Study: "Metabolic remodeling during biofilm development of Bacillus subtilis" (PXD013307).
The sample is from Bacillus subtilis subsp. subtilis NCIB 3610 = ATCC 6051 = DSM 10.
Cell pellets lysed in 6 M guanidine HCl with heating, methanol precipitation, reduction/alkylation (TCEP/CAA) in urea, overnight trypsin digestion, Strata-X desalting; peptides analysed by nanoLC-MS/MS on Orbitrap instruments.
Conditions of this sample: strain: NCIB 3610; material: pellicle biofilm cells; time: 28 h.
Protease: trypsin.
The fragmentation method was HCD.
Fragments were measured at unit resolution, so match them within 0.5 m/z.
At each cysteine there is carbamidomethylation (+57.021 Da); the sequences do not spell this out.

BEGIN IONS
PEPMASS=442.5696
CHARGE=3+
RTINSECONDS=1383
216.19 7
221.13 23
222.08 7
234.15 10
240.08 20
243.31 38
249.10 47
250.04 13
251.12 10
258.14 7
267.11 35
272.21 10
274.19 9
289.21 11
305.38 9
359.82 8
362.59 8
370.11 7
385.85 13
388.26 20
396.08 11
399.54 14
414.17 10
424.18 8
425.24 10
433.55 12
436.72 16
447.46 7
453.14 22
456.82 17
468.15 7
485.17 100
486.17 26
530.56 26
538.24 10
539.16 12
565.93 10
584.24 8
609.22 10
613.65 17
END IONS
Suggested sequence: EHFGLEKPVNR [near certain, 99%]
Calculated monoisotopic mass: 1324.6888 Da; Precursor error: -1.4 ppm; Matched intensity: 53%; Protein: N-acetyl-S-(2-succino)cysteine monooxygenase (scmK, P54950); Observed mass: 1324.687 Da; Residues whose order the peaks leave open: E1-H2, G4-L5, E6-K7, N10-R11
Peak annotations:
| m/z | ion |
|---|---|
| 289.21 | y2 |
| 388.26 | y3 |
| 485.17 | y4 |
| 243.31 | y4 2+ |
| 456.82 | y8 2+ |
| 530.56 | y9 2+ |
| 267.11 | b2 |
| 414.17 | b3 |
| 584.24 | b5 |
| 249.10 | b2-H2O |
| 436.72 | prec-H2O 3+ |
| 486.17 | y4 isotope |